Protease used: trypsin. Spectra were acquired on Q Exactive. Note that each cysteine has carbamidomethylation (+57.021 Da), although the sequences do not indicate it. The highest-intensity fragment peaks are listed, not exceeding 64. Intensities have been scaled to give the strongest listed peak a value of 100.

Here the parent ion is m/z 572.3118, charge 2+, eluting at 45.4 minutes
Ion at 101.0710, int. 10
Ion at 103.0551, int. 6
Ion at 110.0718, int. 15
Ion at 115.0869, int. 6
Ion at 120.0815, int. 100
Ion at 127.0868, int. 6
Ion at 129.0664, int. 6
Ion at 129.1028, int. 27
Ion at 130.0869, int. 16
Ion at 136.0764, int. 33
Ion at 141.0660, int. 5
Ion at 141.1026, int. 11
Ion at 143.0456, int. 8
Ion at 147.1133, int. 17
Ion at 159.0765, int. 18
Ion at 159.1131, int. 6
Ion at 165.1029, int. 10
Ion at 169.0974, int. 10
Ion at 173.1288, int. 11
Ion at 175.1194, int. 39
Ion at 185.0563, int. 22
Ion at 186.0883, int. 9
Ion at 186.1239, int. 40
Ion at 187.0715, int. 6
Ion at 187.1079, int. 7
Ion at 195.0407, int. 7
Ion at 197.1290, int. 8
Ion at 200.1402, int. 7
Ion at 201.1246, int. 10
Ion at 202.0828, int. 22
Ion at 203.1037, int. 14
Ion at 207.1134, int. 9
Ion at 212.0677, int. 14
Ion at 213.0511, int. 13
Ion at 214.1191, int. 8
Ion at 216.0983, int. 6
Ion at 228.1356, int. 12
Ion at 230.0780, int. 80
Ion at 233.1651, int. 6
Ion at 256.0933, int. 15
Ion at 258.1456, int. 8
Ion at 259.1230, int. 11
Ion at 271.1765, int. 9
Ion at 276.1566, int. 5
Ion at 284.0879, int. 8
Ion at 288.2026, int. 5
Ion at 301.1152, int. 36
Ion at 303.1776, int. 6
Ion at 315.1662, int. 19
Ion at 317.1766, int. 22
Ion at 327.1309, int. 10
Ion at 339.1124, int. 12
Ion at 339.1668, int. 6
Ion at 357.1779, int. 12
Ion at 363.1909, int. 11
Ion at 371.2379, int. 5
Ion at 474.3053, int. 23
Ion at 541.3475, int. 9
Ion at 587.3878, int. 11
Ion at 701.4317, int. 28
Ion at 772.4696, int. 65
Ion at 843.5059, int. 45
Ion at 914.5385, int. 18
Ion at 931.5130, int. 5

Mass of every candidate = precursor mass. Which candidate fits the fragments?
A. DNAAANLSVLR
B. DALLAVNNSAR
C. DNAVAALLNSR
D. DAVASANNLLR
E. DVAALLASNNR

Option A: DNAAANLSVLR. Counting the matched b and y ions gives 10 for A, 2 for B, 5 for C, 4 for D and 2 for E.

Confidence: 99%
Explained peaks: {"175.12": "y1", "202.08": "a2", "212.07": "b2-H2O", "213.05": "b2-NH3", "214.12": "int. AAA", "230.08": "b2", "271.18": "y2-NH3", "284.09": "b3-NH3", "288.20": "y2", "301.12": "b3", "315.17": "int. NLS", "474.31": "y4", "587.39": "y5", "701.43": "y6", "772.47": "y7", "843.51": "y8", "914.54": "y9"}